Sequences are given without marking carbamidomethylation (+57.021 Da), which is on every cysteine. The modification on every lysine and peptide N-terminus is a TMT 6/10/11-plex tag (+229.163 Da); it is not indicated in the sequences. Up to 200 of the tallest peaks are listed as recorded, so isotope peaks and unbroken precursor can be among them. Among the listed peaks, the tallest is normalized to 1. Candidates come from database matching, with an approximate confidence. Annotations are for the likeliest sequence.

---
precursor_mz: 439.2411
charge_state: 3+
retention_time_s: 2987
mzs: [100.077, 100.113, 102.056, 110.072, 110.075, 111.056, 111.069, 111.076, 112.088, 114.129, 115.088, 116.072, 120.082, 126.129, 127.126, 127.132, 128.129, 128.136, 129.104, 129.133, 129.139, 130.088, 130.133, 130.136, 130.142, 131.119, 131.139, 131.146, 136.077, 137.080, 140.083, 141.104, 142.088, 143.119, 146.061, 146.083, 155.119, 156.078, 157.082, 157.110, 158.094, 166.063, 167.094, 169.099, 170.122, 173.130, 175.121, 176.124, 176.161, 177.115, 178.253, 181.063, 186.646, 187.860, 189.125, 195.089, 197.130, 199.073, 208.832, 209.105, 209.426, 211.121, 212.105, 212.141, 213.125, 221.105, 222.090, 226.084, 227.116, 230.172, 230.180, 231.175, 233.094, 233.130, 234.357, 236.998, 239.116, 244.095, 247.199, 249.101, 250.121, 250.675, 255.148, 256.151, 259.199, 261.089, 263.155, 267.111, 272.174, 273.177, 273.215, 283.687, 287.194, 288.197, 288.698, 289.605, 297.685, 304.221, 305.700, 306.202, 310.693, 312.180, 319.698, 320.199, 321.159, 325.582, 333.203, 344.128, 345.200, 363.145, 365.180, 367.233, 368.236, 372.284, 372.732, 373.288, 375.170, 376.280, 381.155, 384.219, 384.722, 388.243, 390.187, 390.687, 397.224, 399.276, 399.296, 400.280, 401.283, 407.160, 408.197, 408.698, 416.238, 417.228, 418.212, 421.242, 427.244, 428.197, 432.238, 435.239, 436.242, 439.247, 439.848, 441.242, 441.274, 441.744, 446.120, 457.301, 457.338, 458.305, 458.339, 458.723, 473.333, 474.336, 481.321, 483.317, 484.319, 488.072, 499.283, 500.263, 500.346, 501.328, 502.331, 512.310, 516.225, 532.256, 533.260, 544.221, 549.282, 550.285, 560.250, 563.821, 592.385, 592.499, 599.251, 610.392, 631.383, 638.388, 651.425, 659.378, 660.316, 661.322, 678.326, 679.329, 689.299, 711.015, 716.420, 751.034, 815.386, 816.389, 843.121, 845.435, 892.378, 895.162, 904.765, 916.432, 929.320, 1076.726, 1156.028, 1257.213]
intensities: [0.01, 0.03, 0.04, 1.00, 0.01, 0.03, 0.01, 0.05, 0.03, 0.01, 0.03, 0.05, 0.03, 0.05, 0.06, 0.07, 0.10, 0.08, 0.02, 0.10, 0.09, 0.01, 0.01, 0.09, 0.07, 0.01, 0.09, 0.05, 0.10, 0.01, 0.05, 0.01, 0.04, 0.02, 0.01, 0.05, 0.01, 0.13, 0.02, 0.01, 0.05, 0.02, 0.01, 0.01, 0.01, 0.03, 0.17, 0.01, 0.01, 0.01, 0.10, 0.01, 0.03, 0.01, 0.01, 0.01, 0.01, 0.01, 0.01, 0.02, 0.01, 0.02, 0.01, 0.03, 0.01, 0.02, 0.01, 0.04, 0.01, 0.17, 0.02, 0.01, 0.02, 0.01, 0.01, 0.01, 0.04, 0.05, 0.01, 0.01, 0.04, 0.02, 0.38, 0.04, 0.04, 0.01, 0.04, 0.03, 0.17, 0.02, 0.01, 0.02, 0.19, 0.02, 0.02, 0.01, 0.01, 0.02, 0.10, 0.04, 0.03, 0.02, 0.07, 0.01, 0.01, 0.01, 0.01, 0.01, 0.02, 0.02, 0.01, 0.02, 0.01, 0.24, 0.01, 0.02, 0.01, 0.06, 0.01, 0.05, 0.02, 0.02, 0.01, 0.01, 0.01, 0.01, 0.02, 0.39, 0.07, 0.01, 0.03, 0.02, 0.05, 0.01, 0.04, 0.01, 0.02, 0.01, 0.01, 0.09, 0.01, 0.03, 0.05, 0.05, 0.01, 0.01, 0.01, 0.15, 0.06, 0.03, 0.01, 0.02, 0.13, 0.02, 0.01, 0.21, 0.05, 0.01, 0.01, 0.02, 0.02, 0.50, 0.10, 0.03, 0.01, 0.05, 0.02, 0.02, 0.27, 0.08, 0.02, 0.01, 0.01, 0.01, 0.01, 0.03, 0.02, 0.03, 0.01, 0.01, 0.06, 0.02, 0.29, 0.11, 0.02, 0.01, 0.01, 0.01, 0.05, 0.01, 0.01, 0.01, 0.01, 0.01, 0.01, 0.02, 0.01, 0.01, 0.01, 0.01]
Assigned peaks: 110.072 [immonium H], 501.328 [b_3+], 400.280 [b_2+], 255.148 [y_2-NH3+], 678.326 [y_5+], 549.282 [y_4+], 372.284 [a_2+], 483.317 [b_3-H2O+], 287.194 [b_1+], 272.174 [y_2+], 175.121 [y_1+], 230.172 [whole tag], 473.333 [a_3+], 679.329 [y_5+ 13C], 136.077 [immonium Y], 129.133 [tag reporter], 502.331 [b_3+ 13C], 128.129 [tag reporter], 130.136 [tag reporter], 131.139 [tag reporter], 129.139 [tag reporter], 435.239 [y_3+], 550.285 [y_4+ 13C], 128.136 [tag reporter], 319.698 [b_4++], 130.142 [tag reporter], 127.132 [tag reporter], 401.283 [b_2+ 13C], 127.126 [tag reporter], 660.316 [y_5-H2O+], 441.242 [b_6++], 815.386 [y_6+], 532.256 [y_4-NH3+], 158.094 [y_1-NH3+], 131.146 [tag reporter], 126.129 [tag reporter], 384.219 [b_5++], 244.095 [internal EN], 484.319 [b_3-H2O+ 13C], 239.116 [internal TH], 418.212 [y_3-NH3+], 102.056 [immonium E], 226.084 [internal EN-H2O], 256.151 [y_2-NH3+ 13C], 259.199 [a_1+], 310.693 [b_4-H2O++], 408.197 [y_6++], 610.392 [a_4+], 112.088 [immonium R-NH3], 638.388 [b_4+], 267.111 [internal HE], 916.432 [y_7+], 211.121 [internal TH-CO], 384.722 [b_5++ 13C], 221.105 [internal TH-H2O], 373.288 [a_2+ 13C], 661.322 [y_5-H2O+ 13C], 474.336 [a_3+ 13C], 458.723 [y_7++], 533.260 [y_4-NH3+ 13C], 288.197 [b_1+ 13C], 273.177 [y_2+ 13C], 408.698 [y_6++ 13C], 363.145 [internal HEN-H2O], 544.221 [internal HENY], 417.228 [y_3-H2O+], 249.101 [internal HE-H2O], 157.110 [y_1-H2O+], 381.155 [internal HEN], 137.080 [immonium Y 13C], 375.170 [internal NYP], 432.238 [b_6-H2O++], 816.389 [y_6+ 13C], 407.160 [internal ENY], 320.199 [b_4++ 13C], 231.175 [whole tag 13C], 176.124 [y_1+ 13C], 436.242 [y_3+ 13C], 441.744 [b_6++ 13C], 130.133 [tag reporter]
Likeliest peptide: GITHENYPR
Reliability: 99%
Mods: only the fixed ones
Chemical formula: C55[13C]4H91N16[15N]O17
Calculated monoisotopic mass: 1314.6883 Da
Intensity explained: 73%
Cleavages seen: 8 of 8
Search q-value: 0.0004
Species: Desulfitobacterium hafniense
Measured neutral mass: 1314.701 Da
Specificity: one end was not made by the enzyme

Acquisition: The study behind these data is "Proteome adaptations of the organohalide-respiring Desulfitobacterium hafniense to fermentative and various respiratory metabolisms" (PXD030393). Taxon: Desulfitobacterium hafniense DCB-2. Sample conditions: strain: DCB-2; material: cells; extract: OFF-Gel peptide fraction; fraction: 10. Enzyme: trypsin. MS2 spectra: HCD, acquired on Orbitrap Fusion Lumos.